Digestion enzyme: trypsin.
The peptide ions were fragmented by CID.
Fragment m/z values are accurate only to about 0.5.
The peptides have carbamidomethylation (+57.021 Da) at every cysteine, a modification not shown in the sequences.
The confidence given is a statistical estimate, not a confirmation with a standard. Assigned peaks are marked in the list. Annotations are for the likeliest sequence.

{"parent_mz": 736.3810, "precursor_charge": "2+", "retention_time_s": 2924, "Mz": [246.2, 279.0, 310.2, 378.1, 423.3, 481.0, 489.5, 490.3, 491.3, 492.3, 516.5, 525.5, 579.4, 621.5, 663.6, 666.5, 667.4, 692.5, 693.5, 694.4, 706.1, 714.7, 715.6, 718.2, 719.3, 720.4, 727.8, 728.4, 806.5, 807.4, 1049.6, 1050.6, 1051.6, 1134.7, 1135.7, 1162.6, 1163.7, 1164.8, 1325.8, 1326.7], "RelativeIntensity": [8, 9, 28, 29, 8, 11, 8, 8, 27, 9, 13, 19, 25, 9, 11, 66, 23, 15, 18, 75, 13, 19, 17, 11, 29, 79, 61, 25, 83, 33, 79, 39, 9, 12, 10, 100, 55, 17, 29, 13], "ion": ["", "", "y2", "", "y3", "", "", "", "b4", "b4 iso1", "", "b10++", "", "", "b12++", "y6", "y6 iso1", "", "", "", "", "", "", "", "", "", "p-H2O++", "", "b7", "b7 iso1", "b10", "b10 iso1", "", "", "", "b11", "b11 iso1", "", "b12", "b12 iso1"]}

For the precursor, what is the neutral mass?
First m/z − 1.00728, then × 2: 1470.747 Da.

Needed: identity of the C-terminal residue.
The residue is lysine (K).

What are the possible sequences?
NGYRSIDTAAIYK (almost certain, 99%)